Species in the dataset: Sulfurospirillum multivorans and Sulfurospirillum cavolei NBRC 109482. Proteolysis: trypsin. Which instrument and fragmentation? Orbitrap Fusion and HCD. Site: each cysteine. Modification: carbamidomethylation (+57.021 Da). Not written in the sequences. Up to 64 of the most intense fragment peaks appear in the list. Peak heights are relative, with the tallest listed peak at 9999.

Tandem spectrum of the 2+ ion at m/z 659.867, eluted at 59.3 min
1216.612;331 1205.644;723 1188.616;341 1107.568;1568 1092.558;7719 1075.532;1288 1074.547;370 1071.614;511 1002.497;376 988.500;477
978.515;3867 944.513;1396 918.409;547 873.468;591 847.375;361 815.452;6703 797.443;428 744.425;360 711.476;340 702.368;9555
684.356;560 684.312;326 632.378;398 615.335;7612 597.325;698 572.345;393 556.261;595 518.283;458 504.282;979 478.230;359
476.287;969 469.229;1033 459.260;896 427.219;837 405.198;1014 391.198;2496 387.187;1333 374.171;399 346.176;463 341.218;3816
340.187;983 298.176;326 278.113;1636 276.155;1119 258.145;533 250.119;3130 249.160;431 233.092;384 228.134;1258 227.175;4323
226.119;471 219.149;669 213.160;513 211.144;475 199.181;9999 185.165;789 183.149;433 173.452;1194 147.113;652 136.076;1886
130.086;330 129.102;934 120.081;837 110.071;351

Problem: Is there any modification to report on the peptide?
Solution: Nope.

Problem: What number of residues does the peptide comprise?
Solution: The peptide is 11 residues long.

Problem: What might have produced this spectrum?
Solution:
1) LLNYLSPLEEK	99%

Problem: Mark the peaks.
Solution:
129.102 → y1-H2O
130.086 → y1-NH3
136.076 → immonium Y
147.113 → y1
183.149 → internal PL-CO
199.181 → a2
211.144 → internal PL
227.175 → b2
228.134 → internal LN
250.119 → internal NY-CO
258.145 → y2-H2O
276.155 → y2
278.113 → internal NY
298.176 → internal LSP
340.187 → internal PLE
341.218 → b3
387.187 → y3-H2O
391.198 → internal LNY
405.198 → y3
427.219 → internal SPLE
469.229 → internal PLEE
476.287 → a4
478.230 → internal NYLS
504.282 → b4
518.283 → y4
597.325 → y5-H2O
615.335 → y5
684.356 → y6-H2O
702.368 → y6
797.443 → y7-H2O
815.452 → y7
978.515 → y8
1074.547 → y9-H2O
1075.532 → y9-NH3
1092.558 → y9
1188.616 → y10-NH3
1205.644 → y10

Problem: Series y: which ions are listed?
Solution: y1, y2, y3, y4, y5, y6, y7, y8, y9 and y10.

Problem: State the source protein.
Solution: Flagellar motor protein MotA (CFH80_01970, A0A2D3W6J7, Sulfurospirillum cavolei), residues 241 to 251; number of other genes with the same peptide: 1.

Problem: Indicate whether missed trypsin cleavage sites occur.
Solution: No missed cleavages.